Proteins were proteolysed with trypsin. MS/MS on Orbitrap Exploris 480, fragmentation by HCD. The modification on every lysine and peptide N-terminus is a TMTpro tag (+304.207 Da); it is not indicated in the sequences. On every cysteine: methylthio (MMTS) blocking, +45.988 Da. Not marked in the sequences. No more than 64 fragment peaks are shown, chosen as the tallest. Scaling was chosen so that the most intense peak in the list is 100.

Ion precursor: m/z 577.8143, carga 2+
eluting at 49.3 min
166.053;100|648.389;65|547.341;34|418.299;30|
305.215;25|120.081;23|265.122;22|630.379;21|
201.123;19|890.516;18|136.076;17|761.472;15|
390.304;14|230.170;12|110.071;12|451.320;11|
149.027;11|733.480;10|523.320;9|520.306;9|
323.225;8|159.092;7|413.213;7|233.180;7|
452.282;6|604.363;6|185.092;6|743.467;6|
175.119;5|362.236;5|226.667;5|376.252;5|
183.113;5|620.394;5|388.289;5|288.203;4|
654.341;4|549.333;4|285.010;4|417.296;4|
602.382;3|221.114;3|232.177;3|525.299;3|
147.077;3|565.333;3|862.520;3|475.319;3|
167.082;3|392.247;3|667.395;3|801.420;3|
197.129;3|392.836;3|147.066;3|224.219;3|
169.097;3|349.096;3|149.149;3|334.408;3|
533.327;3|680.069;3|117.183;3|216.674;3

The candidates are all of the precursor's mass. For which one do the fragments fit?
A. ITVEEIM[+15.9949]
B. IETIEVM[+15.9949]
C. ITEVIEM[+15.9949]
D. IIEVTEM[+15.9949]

Answer: B

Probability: 0.99
Assigned peaks:
- y1, 166.053
- y2, 265.122
- b1, 418.299
- b2, 547.341
- b3, 648.389
- b4, 761.472
- b5, 890.516
- y2-CH4SO, 201.123
- b3-H2O, 630.379
- b4-H2O, 743.467
- a1, 390.304
- a3, 620.394
- a4, 733.480
- a5, 862.520
- whole tag, 305.215